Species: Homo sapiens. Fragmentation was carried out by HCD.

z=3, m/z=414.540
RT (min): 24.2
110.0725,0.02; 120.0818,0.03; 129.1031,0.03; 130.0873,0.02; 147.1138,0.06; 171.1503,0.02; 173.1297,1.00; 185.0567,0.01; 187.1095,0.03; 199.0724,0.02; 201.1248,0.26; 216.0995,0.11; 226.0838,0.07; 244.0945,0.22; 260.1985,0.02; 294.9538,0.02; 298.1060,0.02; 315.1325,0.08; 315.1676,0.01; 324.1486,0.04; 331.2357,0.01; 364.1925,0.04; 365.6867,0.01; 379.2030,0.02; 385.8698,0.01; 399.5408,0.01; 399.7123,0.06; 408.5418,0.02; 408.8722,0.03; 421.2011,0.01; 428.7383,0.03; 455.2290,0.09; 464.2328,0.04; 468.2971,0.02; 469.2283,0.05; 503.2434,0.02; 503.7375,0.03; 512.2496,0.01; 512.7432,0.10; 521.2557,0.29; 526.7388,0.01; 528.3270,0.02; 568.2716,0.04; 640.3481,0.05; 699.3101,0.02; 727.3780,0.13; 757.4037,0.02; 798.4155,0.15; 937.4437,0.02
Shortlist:
1) SLNEASGDHALK	90%
PTMs: none; Formula: C51H84N16O20; Bonds covered: 9 of 11; From protein: Dual specificity calcium/calmodulin-dependent 3',5'-cyclic nucleotide phosphodiesterase 1C (PDE1C, Q14123); Residues: 175-186; Organism: Homo sapiens; Observed mass: 1240.598 Da
Peak identities:
m/z 110.0725: imm. H
m/z 129.1031: y1-H2O
m/z 130.0873: y1-NH3
m/z 147.1138: y1
m/z 173.1297: a2
m/z 201.1248: b2
m/z 216.0995: int. ASG
m/z 226.0838: int. NE-H2O
m/z 244.0945: int. NE
m/z 260.1985: y2
m/z 315.1325: int. NEA
m/z 315.1676: b3
m/z 331.2357: y3
m/z 364.1925: y7²⁺
m/z 399.7123: y8²⁺
m/z 408.5418: precursor-H2O³⁺
m/z 408.8722: precursor-NH3³⁺
m/z 455.2290: y9-H2O²⁺
m/z 464.2328: y9²⁺
m/z 468.2971: y4
m/z 512.2496: y10-H2O²⁺
m/z 512.7432: y10-NH3²⁺
m/z 521.2557: y10²⁺
m/z 640.3481: y6
m/z 727.3780: y7
m/z 798.4155: y8